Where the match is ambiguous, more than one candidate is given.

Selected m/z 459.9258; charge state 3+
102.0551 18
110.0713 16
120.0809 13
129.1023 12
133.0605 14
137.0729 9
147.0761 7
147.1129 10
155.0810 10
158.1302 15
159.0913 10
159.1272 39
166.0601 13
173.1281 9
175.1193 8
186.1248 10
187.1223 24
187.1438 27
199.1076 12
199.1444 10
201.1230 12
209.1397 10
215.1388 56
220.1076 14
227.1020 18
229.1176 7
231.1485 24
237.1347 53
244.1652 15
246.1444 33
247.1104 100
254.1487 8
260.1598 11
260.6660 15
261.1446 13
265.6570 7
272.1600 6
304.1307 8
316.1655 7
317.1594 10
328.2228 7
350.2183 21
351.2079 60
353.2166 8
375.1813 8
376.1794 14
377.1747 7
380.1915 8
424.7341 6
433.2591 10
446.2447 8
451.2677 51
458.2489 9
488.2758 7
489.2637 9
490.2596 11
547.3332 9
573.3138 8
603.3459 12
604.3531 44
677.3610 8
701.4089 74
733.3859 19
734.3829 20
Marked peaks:
147.11,y1
244.17,y2
547.33,y4
604.35,y5
701.41,y6
351.21,y6^2+
237.13,b2
350.22,b3
451.27,b4
677.36,b6
129.10,y1-H2O
433.26,b4-H2O
265.66,b5-H2O^2+
209.14,a2
458.25,int PGFR
102.06,immonium E
110.07,immonium H
120.08,immonium F
Call: VHITPEPGFRPK (99%)
Calculated monoisotopic mass: 1376.7565 Da; Share of listed intensity explained: 38%; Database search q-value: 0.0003; From protein: BAHD family acyltransferase, clade V (LOC112293457, A9RLD4); Organism: Physcomitrium patens; Precursor neutral mass: 1376.756 Da

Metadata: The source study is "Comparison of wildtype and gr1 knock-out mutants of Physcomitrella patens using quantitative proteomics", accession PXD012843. Origin (species): Physcomitrium patens. Sample details: material: protonema; treatment: high light; time: 1 h; mixed genotypes: wild type background (plastid roGFP2 sensor line) and gr1 knockout. Proteolytic enzyme: trypsin. Instrument used: Q Exactive. Fragmentation used: HCD.